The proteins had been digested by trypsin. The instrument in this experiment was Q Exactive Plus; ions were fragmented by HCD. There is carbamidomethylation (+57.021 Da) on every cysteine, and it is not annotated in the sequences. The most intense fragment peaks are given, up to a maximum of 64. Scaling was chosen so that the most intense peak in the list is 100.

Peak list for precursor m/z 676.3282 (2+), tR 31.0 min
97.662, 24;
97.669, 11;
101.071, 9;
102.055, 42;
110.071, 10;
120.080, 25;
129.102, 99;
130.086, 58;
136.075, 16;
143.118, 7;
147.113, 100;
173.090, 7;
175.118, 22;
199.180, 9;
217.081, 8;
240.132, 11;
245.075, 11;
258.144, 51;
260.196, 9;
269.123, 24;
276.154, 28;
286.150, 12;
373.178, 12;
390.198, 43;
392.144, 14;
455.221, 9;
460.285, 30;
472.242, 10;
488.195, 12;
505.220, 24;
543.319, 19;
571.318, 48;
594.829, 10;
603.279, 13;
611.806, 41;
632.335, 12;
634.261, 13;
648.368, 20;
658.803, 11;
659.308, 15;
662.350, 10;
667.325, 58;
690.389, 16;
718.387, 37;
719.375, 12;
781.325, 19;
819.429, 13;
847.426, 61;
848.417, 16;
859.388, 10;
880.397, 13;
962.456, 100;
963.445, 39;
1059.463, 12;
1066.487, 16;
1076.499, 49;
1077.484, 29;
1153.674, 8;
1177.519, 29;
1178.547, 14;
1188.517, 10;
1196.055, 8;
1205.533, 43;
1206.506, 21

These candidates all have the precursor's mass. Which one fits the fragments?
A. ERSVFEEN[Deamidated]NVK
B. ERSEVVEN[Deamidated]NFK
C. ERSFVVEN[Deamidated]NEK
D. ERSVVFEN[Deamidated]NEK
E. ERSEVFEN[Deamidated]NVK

Option D.

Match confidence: almost certain, 99%
What each peak is: y1 = 147.113, y2 = 276.154, y3 = 390.198, y4 = 505.220, y5 = 634.261, y6 = 781.325, y7 = 880.397, y9 = 1066.487, y10^2 = 611.806, b2 = 286.150, b3 = 373.178, b4 = 472.242, b5 = 571.318, b6 = 718.387, b7 = 847.426, b8 = 962.456, b9 = 1076.499, b10 = 1205.533, b10^2 = 603.279, y1-H2O = 129.102, y1-NH3 = 130.086, y2-H2O = 258.144, y4-NH3 = 488.195, b2-NH3 = 269.123, b4-NH3 = 455.221, b9-NH3 = 1059.463, b10-NH3 = 1188.517, a1 = 102.055, a5 = 543.319, a6 = 690.389, a7 = 819.429, parent-H2O^2 = 667.325, internal EN[Deamidated]-CO = 217.081, internal EN[Deamidated] = 245.075, internal FEN[Deamidated] = 392.144, immonium F = 120.080